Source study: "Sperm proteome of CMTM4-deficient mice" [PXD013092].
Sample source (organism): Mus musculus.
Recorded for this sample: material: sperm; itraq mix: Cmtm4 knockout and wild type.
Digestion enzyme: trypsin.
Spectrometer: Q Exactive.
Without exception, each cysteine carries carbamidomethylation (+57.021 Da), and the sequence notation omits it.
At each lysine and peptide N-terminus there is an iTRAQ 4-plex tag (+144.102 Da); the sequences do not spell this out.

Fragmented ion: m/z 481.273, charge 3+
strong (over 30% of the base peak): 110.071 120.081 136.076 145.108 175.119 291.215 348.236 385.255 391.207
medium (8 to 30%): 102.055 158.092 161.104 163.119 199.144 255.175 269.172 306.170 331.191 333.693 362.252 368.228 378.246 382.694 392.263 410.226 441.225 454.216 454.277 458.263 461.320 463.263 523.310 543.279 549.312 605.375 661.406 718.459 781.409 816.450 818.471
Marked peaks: 175.119 [y1 +R] | 385.255 [y3 +PI] | 661.406 [y5 +YL] | 269.172 [b3++ +RVH] | 333.693 [b4++ +E] | 781.409 [b5 +D] | 391.207 [b5++] | 158.092 [y1-NH3] | 368.228 [y3-NH3] | 382.694 [b5-NH3++] | 102.055 [immonium E] | 110.071 [immonium H] | 136.076 [immonium Y] | 145.108 [tag ion]
Candidates: {"RVHEDYLPIR": "near certain, 99%"}
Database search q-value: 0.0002; From protein: Sperm microtubule associated protein 2-like (Spmap2l, Q9DA15); Protein positions: 385-394; Protein's organism: Mus musculus; Neutral mass: 1440.797 Da